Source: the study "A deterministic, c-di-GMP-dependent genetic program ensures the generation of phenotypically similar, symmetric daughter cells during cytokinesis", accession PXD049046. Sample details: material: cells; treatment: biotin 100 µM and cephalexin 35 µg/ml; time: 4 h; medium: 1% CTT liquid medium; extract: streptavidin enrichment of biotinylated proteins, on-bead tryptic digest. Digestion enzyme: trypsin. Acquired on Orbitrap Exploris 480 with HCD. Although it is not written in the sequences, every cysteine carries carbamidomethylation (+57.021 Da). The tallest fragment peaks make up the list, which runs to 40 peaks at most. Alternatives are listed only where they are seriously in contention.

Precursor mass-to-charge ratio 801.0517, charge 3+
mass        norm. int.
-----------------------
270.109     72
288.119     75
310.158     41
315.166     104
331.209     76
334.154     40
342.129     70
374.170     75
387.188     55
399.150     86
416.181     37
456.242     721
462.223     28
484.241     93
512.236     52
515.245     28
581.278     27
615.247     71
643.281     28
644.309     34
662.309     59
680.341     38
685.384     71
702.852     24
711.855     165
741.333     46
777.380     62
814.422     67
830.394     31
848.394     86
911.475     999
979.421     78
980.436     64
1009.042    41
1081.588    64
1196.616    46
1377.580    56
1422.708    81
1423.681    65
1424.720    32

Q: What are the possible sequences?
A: ASEVQFWMPEDGLPEK[Biotin]VGR, 0.90

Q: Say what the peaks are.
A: b3-H2O+ at 270.11; b3+ at 288.12; y3+ at 331.21; int FW at 334.15; int PED at 342.13; b4+ at 387.19; int PEDG at 399.15; y6++ at 456.24; int PEDGL at 512.24; b5+ at 515.25; int PEK[Biotin] at 581.28; b6-H2O+ at 644.31; b6+ at 662.31; int PEK[Biotin]V at 680.34; y4+ at 685.38; y11-H2O++ at 702.85; y11++ at 711.86; y12++ at 777.38; y5+ at 814.42; b7-H2O+ at 830.39; b7+ at 848.39; y6+ at 911.48; b8+ at 979.42; y8+ at 1081.59; y9+ at 1196.62; b12+ at 1377.58; y11+ at 1422.71

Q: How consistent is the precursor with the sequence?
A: From the calculated m/z, 801.0487, an error of +3.8 ppm follows.